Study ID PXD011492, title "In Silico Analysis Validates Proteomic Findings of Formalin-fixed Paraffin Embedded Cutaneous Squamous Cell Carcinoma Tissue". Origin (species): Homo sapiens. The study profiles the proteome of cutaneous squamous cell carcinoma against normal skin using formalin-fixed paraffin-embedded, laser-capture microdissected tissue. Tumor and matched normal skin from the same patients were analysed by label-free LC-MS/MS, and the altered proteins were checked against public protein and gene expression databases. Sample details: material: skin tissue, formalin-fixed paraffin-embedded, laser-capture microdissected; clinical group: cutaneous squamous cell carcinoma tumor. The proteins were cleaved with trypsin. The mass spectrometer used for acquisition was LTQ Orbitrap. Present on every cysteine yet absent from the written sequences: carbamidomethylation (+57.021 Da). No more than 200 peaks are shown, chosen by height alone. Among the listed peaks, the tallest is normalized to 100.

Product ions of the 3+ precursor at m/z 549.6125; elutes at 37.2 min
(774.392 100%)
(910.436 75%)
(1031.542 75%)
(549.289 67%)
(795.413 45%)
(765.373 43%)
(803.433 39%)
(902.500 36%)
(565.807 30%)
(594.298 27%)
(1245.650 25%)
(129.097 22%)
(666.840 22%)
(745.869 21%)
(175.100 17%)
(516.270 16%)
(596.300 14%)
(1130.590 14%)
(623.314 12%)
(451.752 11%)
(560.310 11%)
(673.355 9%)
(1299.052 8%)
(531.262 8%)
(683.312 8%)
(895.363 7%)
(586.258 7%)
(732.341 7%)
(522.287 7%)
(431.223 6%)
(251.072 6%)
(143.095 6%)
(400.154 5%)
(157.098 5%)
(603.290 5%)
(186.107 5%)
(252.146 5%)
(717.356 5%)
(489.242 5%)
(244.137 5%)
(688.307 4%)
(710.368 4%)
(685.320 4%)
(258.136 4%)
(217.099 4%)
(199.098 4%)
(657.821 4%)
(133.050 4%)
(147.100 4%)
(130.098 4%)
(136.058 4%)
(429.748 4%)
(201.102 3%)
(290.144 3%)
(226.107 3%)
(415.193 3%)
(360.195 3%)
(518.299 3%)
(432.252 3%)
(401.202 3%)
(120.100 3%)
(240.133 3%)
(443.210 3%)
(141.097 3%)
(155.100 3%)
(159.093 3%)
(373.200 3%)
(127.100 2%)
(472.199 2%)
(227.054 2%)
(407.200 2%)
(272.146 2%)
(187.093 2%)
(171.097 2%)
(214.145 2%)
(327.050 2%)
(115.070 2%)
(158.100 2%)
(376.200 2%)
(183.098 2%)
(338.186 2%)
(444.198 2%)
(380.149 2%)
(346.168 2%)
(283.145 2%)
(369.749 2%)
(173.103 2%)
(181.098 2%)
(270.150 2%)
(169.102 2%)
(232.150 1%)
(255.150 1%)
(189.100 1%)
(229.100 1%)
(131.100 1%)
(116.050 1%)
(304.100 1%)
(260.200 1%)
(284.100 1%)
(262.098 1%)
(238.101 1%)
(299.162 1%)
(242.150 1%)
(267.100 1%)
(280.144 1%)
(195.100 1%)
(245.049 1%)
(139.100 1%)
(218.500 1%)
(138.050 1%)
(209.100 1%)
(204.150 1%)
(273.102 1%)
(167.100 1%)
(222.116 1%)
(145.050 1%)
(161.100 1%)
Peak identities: 157.098 is b2 | 290.144 is y2 | 432.252 is y3 | 443.210 is DVEV internal | 451.752 is y7 2+ | 472.199 is EVNE internal | 516.270 is y8 2+ | 565.807 is y9 2+ | 623.314 is y10 2+ | 657.821 is y11-H2O 2+ | 666.840 is y11 2+ | 717.356 is y12 2+ | 745.869 is y13 2+ | 765.373 is y14-H2O 2+ | 774.392 is y14 2+ | 803.433 is y6 | 902.500 is y7 | 1031.542 is y8 | 1130.590 is y9 | 1245.650 is y10
Sequences that fit: {"VGGTSDVEVNEKK(me)DR": "moderate, 80%", "VGGTSDVEVNEK(me)KDR": "very low, 5%"}
Localization is not certain.
Protein match: 60 kDa heat shock protein, mitochondrial (HSPD1, P10809)
Protein positions: 406-420
Species: Homo sapiens
Observed mass: 1645.816 Da